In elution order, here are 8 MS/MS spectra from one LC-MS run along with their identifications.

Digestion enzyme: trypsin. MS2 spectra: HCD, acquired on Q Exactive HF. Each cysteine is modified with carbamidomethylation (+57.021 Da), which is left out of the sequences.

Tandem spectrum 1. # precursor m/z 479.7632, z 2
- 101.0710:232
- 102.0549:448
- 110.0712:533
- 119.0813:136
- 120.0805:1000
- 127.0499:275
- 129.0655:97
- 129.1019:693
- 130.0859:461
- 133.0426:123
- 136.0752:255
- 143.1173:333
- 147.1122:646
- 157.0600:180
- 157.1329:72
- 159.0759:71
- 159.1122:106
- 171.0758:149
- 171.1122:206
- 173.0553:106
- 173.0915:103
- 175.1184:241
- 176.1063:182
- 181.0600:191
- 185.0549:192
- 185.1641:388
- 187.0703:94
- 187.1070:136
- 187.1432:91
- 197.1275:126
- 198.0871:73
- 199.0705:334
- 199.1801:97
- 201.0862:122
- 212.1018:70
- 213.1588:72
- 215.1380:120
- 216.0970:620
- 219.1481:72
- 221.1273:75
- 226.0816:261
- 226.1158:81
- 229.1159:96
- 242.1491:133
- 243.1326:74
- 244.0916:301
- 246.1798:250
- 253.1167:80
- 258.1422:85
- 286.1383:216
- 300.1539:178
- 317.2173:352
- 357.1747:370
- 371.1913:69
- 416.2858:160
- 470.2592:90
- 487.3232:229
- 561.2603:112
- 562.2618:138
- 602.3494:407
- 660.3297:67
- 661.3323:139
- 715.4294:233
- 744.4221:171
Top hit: NELDAVAVK, 99%
Ion assignments:
| m/z | ion |
|---|---|
| 102.0549 | Imm-E |
| 129.1019 | y1-18 |
| 130.0859 | y1-17 |
| 147.1122 | y1 |
| 216.0970 | a2 |
| 226.0816 | b2-18 |
| 242.1491 | int AVA |
| 244.0916 | b2 |
| 246.1798 | y2 |
| 286.1383 | int DAV |
| 300.1539 | int LDA |
| 317.2173 | y3 |
| 357.1747 | b3 |
| 416.2858 | y4 |
| 487.3232 | y5 |
| 602.3494 | y6 |
| 715.4294 | y7 |

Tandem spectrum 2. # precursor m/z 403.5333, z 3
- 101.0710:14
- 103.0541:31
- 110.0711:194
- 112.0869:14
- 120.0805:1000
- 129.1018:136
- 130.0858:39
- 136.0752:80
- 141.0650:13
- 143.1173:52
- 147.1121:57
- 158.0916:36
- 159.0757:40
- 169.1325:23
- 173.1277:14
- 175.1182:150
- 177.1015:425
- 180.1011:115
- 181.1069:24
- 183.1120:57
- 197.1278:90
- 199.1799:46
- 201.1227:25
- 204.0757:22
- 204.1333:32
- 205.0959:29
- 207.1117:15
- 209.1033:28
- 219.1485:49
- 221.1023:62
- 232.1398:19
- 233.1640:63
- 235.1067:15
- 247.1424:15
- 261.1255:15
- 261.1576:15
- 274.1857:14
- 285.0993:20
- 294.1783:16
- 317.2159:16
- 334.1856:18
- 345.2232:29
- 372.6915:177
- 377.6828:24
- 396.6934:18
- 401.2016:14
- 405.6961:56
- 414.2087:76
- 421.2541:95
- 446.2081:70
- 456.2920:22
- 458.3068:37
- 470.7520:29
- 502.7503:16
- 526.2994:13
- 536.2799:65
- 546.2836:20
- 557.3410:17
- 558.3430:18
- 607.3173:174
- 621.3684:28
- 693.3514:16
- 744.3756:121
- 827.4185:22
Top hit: GFIM(+15.99)HADFVR, 99%
Ion assignments:
| m/z | ion |
|---|---|
| 110.0711 | Imm-H |
| 112.0869 | Imm-R-17 |
| 120.0805 | Imm-F |
| 158.0916 | y1-17 |
| 175.1182 | y1 |
| 177.1015 | a2 |
| 181.1069 | int HA-28 |
| 205.0959 | b2 |
| 209.1033 | int HA |
| 219.1485 | int FV-28 |
| 233.1640 | int FI-28 |
| 247.1424 | int FV |
| 261.1255 | int IM(+15.99) |
| 261.1576 | int FI |
| 274.1857 | y2 |
| 285.0993 | int M(+15.99)H |
| 372.6915 | y6^2 |
| 414.2087 | y7-64^2 |
| 421.2541 | y3 |
| 446.2081 | y7^2 |
| 470.7520 | y8-64^2 |
| 502.7503 | y8^2 |
| 536.2799 | y4 |
| 607.3173 | y5 |
| 744.3756 | y6 |

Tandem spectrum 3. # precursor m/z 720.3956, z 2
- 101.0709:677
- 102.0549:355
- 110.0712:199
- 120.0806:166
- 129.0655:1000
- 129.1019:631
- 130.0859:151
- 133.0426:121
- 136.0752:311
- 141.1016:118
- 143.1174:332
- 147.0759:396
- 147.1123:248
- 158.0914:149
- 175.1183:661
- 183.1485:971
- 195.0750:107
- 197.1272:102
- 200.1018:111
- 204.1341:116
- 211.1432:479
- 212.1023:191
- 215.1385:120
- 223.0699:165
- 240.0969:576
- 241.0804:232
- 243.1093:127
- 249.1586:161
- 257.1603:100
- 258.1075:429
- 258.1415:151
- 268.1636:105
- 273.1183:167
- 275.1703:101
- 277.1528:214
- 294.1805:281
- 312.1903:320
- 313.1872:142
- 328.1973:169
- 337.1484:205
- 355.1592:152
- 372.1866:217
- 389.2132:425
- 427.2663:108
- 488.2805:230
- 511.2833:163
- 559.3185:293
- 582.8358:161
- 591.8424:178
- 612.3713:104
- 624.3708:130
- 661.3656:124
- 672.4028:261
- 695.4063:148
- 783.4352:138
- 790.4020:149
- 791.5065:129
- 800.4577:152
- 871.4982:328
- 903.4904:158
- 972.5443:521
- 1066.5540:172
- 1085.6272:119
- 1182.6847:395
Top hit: EQPLTAQLAVNQK, 99%
Ion assignments:
| m/z | ion |
|---|---|
| 101.0709 | Imm-Q |
| 102.0549 | a1 |
| 129.1019 | y1-18 |
| 130.0859 | y1-17 |
| 147.1123 | y1 |
| 240.0969 | b2-18 |
| 241.0804 | b2-17 |
| 257.1603 | y2-18 |
| 258.1075 | b2 |
| 258.1415 | y2-17 |
| 275.1703 | y2 |
| 294.1805 | int PLT-18 |
| 312.1903 | int PLT |
| 313.1872 | int AQL |
| 337.1484 | b3-18 |
| 355.1592 | b3 |
| 372.1866 | y3-17 |
| 389.2132 | y3 |
| 488.2805 | y4 |
| 511.2833 | int PLTAQ |
| 559.3185 | y5 |
| 582.8358 | y11-18^2 |
| 591.8424 | y11^2 |
| 624.3708 | int PLTAQL |
| 672.4028 | y6 |
| 783.4352 | y7-17 |
| 800.4577 | y7 |
| 871.4982 | y8 |
| 972.5443 | y9 |
| 1085.6272 | y10 |
| 1182.6847 | y11 |

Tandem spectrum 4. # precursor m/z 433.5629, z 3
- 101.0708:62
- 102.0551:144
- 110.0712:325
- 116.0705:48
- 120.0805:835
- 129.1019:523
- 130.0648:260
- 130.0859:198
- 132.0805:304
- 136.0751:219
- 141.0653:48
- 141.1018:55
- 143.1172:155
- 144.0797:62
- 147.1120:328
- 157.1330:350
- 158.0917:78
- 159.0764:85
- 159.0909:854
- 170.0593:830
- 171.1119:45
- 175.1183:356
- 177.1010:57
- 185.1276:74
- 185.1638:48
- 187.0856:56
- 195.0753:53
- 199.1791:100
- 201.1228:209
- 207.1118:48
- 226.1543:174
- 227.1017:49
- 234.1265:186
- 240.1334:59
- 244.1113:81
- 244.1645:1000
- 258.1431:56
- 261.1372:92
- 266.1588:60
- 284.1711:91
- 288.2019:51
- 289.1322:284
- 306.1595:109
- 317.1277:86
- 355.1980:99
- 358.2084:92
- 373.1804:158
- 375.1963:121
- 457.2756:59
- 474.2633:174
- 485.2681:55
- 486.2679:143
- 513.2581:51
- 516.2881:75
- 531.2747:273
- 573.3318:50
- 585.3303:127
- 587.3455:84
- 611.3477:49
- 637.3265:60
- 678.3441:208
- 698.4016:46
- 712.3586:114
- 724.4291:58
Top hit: ALNEM(+15.99)LDVLHK, 90%
Ion assignments:
| m/z | ion |
|---|---|
| 102.0551 | Imm-E |
| 110.0712 | Imm-H |
| 129.1019 | y1-18 |
| 130.0859 | y1-17 |
| 147.1120 | y1 |
| 157.1330 | a2 |
| 185.1276 | b2 |
| 266.1588 | y2-18 |
| 284.1711 | y2 |
| 611.3477 | y5 |
| 724.4291 | y6 |

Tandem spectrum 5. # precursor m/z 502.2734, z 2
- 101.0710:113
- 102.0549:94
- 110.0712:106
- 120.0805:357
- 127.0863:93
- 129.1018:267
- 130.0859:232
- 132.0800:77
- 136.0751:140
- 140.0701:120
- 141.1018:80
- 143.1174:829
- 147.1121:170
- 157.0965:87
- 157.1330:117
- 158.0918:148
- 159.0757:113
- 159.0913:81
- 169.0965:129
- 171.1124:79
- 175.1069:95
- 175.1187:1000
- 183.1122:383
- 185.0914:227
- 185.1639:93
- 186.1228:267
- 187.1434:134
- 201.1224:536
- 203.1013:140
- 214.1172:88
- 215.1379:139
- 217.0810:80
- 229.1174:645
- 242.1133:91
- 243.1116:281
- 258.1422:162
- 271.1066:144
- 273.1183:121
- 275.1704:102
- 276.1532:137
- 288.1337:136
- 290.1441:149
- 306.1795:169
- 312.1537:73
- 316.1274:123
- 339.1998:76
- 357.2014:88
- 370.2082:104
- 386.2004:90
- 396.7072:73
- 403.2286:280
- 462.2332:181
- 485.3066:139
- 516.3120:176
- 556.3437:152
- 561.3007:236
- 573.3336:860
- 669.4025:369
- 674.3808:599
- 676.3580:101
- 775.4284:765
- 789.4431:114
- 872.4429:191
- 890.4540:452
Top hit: LDTTGLIDR, 99%
Ion assignments:
| m/z | ion |
|---|---|
| 143.1174 | int GL-28 |
| 158.0918 | y1-17 |
| 159.0757 | int TG |
| 171.1124 | int GL |
| 175.1069 | int TT-28 |
| 175.1187 | y1 |
| 185.0914 | int TT-18 |
| 201.1224 | a2 |
| 203.1013 | int TT |
| 217.0810 | int DT |
| 229.1174 | b2 |
| 273.1183 | y2-17 |
| 290.1441 | y2 |
| 312.1537 | b3-18 |
| 386.2004 | y3-17 |
| 403.2286 | y3 |
| 516.3120 | y4 |
| 573.3336 | y5 |
| 674.3808 | y6 |
| 775.4284 | y7 |
| 872.4429 | y8-18 |
| 890.4540 | y8 |

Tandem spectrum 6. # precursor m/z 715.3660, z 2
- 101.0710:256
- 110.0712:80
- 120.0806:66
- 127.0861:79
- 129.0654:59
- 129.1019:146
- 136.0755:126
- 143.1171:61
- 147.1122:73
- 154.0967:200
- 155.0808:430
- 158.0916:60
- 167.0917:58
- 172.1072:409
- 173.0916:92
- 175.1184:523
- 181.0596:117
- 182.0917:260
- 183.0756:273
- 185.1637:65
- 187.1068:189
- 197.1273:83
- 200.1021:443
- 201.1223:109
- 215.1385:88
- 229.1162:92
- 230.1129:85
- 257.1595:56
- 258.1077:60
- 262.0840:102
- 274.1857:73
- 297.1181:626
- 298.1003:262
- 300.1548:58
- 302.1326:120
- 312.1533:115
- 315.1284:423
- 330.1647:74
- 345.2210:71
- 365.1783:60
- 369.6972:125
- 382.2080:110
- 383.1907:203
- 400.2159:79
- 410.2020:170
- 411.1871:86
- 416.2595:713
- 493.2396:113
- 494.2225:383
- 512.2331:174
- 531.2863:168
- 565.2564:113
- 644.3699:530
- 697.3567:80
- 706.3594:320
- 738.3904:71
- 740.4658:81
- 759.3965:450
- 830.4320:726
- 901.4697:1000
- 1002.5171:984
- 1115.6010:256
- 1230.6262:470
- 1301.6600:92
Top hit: QADLTAADLDAAVR, 99%
Ion assignments:
| m/z | ion |
|---|---|
| 101.0710 | a1 |
| 155.0808 | int TA-18 |
| 158.0916 | y1-17 |
| 172.1072 | a2 |
| 173.0916 | int TA |
| 175.1184 | y1 |
| 182.0917 | b2-18 |
| 183.0756 | b2-17 |
| 197.1273 | int LT-18 |
| 200.1021 | b2 |
| 201.1223 | int DL-28 |
| 215.1385 | int LT |
| 229.1162 | int DL |
| 257.1595 | y2-17 |
| 258.1077 | int AAD |
| 274.1857 | y2 |
| 297.1181 | b3-18 |
| 298.1003 | b3-17 |
| 300.1548 | int ADL |
| 312.1533 | int DLT-18 |
| 315.1284 | b3 |
| 330.1647 | int DLT |
| 345.2210 | y3 |
| 410.2020 | b4-18 |
| 411.1871 | b4-17 |
| 416.2595 | y4 |
| 512.2331 | b5-17 |
| 531.2863 | y5 |
| 644.3699 | y6 |
| 706.3594 | prec-18^2 |
| 759.3965 | y7 |
| 830.4320 | y8 |
| 901.4697 | y9 |
| 1002.5171 | y10 |
| 1115.6010 | y11 |
| 1230.6262 | y12 |
| 1301.6600 | y13 |

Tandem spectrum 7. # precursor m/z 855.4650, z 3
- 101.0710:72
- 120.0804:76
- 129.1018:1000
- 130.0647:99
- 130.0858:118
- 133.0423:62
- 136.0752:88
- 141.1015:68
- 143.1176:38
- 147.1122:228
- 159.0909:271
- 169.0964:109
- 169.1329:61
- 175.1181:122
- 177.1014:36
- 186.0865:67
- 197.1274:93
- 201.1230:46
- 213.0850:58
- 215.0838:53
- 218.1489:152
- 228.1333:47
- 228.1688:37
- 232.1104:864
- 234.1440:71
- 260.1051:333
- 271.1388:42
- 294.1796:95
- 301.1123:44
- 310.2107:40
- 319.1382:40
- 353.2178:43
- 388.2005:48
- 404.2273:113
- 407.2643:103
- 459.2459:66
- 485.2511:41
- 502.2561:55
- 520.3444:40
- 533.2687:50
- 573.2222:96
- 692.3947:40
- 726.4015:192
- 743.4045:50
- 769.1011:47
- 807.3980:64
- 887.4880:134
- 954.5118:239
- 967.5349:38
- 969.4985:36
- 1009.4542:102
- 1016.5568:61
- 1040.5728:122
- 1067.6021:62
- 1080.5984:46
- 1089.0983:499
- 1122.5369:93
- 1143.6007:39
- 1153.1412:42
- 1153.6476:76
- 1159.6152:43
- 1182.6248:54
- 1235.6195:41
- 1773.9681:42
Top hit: CVKPPVIIGDVSRPEAITVEWAK, 90%
Ion assignments:
| m/z | ion |
|---|---|
| 129.1018 | y1-18 |
| 130.0858 | y1-17 |
| 133.0423 | a1 |
| 147.1122 | y1 |
| 159.0909 | Imm-W |
| 169.1329 | int PV-28 |
| 197.1274 | int PV |
| 201.1230 | y2-17 |
| 218.1489 | y2 |
| 228.1688 | int VK |
| 232.1104 | a2 |
| 260.1051 | b2 |
| 294.1796 | int PPV |
| 310.2107 | int PVI |
| 388.2005 | b3 |
| 404.2273 | y3 |
| 407.2643 | int PPVI |
| 485.2511 | b4 |
| 520.3444 | int PPVII |
| 533.2687 | y4 |
| 726.4015 | y20^3 |
| 743.4045 | y13^2 |
| 769.1011 | y21^3 |
| 1016.5568 | b19^2 |
| 1040.5728 | y19^2 |
| 1089.0983 | y20^2 |
| 1143.6007 | y10 |
| 1153.1412 | y21^2 |
| 1153.6476 | y21^2+i |

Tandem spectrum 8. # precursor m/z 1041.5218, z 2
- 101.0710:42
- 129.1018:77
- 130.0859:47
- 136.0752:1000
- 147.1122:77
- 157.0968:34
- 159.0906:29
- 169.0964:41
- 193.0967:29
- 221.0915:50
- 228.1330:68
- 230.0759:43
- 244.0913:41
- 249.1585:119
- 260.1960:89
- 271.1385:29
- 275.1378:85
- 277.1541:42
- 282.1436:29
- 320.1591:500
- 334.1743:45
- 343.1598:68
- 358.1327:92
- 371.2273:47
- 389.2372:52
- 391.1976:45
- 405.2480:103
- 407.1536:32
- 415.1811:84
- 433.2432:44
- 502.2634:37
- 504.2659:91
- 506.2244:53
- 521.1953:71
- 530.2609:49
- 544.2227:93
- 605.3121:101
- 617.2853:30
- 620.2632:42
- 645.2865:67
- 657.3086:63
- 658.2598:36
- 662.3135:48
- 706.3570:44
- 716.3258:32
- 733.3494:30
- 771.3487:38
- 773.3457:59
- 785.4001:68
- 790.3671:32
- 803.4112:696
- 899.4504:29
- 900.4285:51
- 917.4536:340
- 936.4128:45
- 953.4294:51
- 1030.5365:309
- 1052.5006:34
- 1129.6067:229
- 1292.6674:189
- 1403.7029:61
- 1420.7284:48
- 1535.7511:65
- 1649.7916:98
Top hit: VGYINDQYVLNPTTDELK, 99%
Ion assignments:
| m/z | ion |
|---|---|
| 101.0710 | Imm-Q |
| 129.1018 | a2 |
| 130.0859 | y1-17 |
| 136.0752 | Imm-Y |
| 147.1122 | y1 |
| 157.0968 | b2 |
| 193.0967 | int GY-28 |
| 221.0915 | int GY |
| 228.1330 | int IN |
| 230.0759 | int ND |
| 244.0913 | int DQ |
| 249.1585 | int YI-28 |
| 260.1960 | y2 |
| 277.1541 | int YI |
| 320.1591 | b3 |
| 334.1743 | int GYI |
| 343.1598 | int IND |
| 358.1327 | int NDQ |
| 371.2273 | y3-18 |
| 389.2372 | y3 |
| 391.1976 | int YIN |
| 405.2480 | a4 |
| 407.1536 | int DQY |
| 415.1811 | int PTTD |
| 433.2432 | b4 |
| 504.2659 | y4 |
| 506.2244 | int YIND |
| 521.1953 | int NDQY |
| 530.2609 | b5-17 |
| 544.2227 | int PTTDE |
| 605.3121 | y5 |
| 645.2865 | b6-17 |
| 657.3086 | int PTTDEL |
| 662.3135 | b6 |
| 706.3570 | y6 |
| 773.3457 | b7-17 |
| 785.4001 | y7-18 |
| 790.3671 | b7 |
| 803.4112 | y7 |
| 899.4504 | y8-18 |
| 900.4285 | y8-17 |
| 917.4536 | y8 |
| 936.4128 | b8-17 |
| 953.4294 | b8 |
| 1030.5365 | y9 |
| 1052.5006 | b9 |
| 1129.6067 | y10 |
| 1292.6674 | y11 |
| 1403.7029 | y12-17 |
| 1420.7284 | y12 |
| 1535.7511 | y13 |
| 1649.7916 | y14 |